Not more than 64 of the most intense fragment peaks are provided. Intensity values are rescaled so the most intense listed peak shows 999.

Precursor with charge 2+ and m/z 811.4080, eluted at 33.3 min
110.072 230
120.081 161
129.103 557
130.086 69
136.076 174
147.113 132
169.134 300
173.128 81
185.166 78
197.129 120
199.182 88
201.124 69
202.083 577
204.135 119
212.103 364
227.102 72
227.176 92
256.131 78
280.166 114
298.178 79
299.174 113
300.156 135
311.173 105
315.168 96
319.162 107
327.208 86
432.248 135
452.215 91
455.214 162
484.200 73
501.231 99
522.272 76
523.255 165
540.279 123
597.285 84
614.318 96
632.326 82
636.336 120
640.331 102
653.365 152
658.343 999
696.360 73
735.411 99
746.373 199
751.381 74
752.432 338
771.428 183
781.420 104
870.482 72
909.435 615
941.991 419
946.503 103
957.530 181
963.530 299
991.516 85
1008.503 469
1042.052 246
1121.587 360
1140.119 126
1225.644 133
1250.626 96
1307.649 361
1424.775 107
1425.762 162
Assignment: SNLGELVYNNLEEK
Confidence: very high
Mods: none
Monoisotopic mass: 1620.7995 Da
Bonds covered: 9 of 13
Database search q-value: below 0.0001
Protein's organism: Methanococcus maripaludis
Measured neutral mass: 1620.801 Da
Order not shown by the fragments: S1-N2, N10-E13
Peak labels:
y1-H2O 129.103
y1-NH3 130.086
immonium Y 136.076
y1 147.113
b2 202.083
int(LGE) 300.156
b3 315.168
y7 2+ 455.214
b5-NH3 484.200
b5 501.231
b6-NH3 597.285
b6 614.318
y5 632.326
b7-NH3 696.360
y6 746.373
y7 909.435
y8 1008.503
y9 1121.587
y10 1250.626
y11 1307.649
Probably mixed in: TGPVNAIVPNPVTVPSHHGPDVVSVIPELDGK (4+, m/z 811.19): y2 204.135, b3 256.131, y3 319.162, y4 432.248, b6 540.279, b7 653.365, y6 658.343, b8 752.432, y7 771.428, y9 957.530, b10 963.530, y14 1424.775

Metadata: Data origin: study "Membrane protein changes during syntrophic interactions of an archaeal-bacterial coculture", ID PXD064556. The study covers Nitratidesulfovibrio vulgaris str. Hildenborough and Methanococcus maripaludis S2. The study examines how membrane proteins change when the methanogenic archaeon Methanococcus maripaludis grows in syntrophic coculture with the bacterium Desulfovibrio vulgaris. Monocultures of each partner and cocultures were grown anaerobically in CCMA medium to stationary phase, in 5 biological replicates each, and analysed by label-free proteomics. Sample conditions: treatment: monoculture; material: whole cells; medium: CCMA medium, anaerobic, 37 °C; time: stationary phase. Proteins were cut into peptides with trypsin. Instrument and fragmentation method: Orbitrap Exploris 480, HCD.